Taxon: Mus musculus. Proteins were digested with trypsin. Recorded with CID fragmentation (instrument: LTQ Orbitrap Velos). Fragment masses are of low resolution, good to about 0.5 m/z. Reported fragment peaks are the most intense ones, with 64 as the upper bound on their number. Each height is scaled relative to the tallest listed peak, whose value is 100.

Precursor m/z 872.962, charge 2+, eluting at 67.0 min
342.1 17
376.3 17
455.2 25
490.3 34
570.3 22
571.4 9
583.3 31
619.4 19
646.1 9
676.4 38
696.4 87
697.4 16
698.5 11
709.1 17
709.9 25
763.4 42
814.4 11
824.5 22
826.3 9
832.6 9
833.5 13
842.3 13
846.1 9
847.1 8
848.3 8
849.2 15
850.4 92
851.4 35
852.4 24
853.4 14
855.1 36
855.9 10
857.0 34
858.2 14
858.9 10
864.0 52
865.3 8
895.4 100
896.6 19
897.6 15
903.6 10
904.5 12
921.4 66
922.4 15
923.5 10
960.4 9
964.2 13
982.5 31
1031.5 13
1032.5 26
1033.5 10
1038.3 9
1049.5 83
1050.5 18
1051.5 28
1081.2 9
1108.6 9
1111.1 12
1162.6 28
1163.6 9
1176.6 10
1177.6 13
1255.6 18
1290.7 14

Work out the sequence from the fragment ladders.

Precursor: m/z 872.962; charge: 2+; neutral mass: 1743.909 Da.

y ions read from the C-terminal end; the starting point is water plus a proton (19.018):
y1 376.3: +357.3 = K(+229.16)
y2 490.3: +114.0 = N
y3 619.4: +129.1 = E
y4 676.4: +57.0 = G
y5 763.4: +87.0 = S
y6 850.4: +87.0 = S
y7 921.4: +71.0 = A
y8 1049.5: +128.1 = Q
y9 1162.6: +113.1 = L/I
y10 1290.7: +128.1 = Q
Taking the last y ion from MH+ leaves 454.2 = a gap (could be K(+229.16) + P, in either order)

b series, read from the N-terminus, beginning at a proton (1.007):
b2 342.1: +341.1 = a gap (could be C(+125.05) + L/I, in either order)
b3 455.2: +113.1 = L/I
b4 583.3: +128.1 = Q
b5 696.4: +113.1 = L/I
b6 824.5: +128.1 = Q
b7 895.4: +70.9 = A
b8 982.5: +87.1 = S
b(n) 1255.6: +273.1 = a gap (could be S + W, in either order)
Spacing between the final b ion and MH+ minus water: 471.3 = a gap (could be K(+229.16) + N, in either order)

Partial sequence: <341.1>LQLQASSGENK[TMT6plex]. Leu and Ile weigh the same, so both are written L.

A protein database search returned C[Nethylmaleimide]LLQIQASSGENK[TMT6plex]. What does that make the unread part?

C[Nethylmaleimide]L weighs 341.141, for the gap of 341.1.
Calculated mass 1743.903 Da; observed 1743.909 Da.

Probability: 99%
Marked peaks:
mz,ion
342.1,b2
376.3,y1
455.2,b3
490.3,y2
583.3,b4
619.4,y3
646.1,y10++
676.4,y4
696.4,b5
697.4,b5 M+1
763.4,y5
824.5,b6
850.4,y6
851.4,y6 M+1
864.0,prec-H2O++
895.4,b7
896.6,b7 M+1
921.4,y7
922.4,y7 M+1
982.5,b8
1031.5,y8-H2O
1032.5,y8-NH3
1033.5,y8-NH3 M+1
1049.5,y8
1050.5,y8 M+1
1051.5,b9-H2O
1108.6,b10-H2O
1162.6,y9
1163.6,y9 M+1
1255.6,b11
1290.7,y10